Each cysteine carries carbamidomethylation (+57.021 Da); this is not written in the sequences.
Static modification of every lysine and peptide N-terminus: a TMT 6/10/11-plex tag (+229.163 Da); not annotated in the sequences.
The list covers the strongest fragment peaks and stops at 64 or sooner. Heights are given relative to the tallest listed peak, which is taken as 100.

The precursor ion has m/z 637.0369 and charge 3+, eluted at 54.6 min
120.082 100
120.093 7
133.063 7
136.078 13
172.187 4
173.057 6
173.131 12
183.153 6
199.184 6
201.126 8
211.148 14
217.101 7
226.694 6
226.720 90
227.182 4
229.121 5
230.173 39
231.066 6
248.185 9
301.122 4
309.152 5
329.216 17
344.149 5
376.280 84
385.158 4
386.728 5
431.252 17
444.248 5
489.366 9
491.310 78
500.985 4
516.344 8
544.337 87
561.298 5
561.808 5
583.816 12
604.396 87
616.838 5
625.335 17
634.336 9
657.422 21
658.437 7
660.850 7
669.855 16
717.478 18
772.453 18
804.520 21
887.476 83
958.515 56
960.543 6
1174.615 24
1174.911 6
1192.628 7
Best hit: SNLIDDAFSILDK (near certain)
Molecular formula: C80[13C]8H143N17[15N]2O27 | Calculated mass: 1908.0610 Da | Error: +14.6 ppm | Matched intensity: 72% | Bond coverage: 11 of 12 | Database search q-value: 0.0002 | Protein match: Pentatricopeptide repeat-containing protein At3g06430, chloroplastic (EMB2750, Q9SQU6) | Position in protein: 172-184 | Protein's organism: Arabidopsis thaliana | Measured neutral mass: 1908.089 Da
What each peak is: imm(F) (120.082); int(SI-28) (173.131); int(LI-28) (199.184); int(SI) (201.126); int(LI) (227.182); int(ID) (229.121); cleaved tag (230.173); int(DD) (231.066); int(IDD) (344.149); y1 (376.280); b2 (431.252); y2 (491.310); a3 (516.344); b3 (544.337); y3 (604.396); b4 (657.422); b4 isotope (658.437); y4 (717.478); b5 (772.453); y5 (804.520); b6 (887.476); b7 (958.515); b9-18 (1174.615); b9 (1192.628)

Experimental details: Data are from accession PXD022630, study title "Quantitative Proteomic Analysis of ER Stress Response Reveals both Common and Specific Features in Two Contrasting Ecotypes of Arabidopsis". In terms of species, the sample is from Arabidopsis thaliana. The study compares the proteome response to endoplasmic reticulum stress, induced by tunicamycin, in seedlings of two Arabidopsis ecotypes (Col and Ler) differing in stress sensitivity, with a bzip28 bzip60 double mutant in the Col background as a further control. Untreated and treated seedlings were analysed in three biological replicates using TMT isobaric labelling, so each run holds a mix of conditions. Experimental condition: material: whole seedlings. Enzymatic digestion was performed using trypsin. Fragmentation was carried out by HCD, with Q Exactive as the instrument.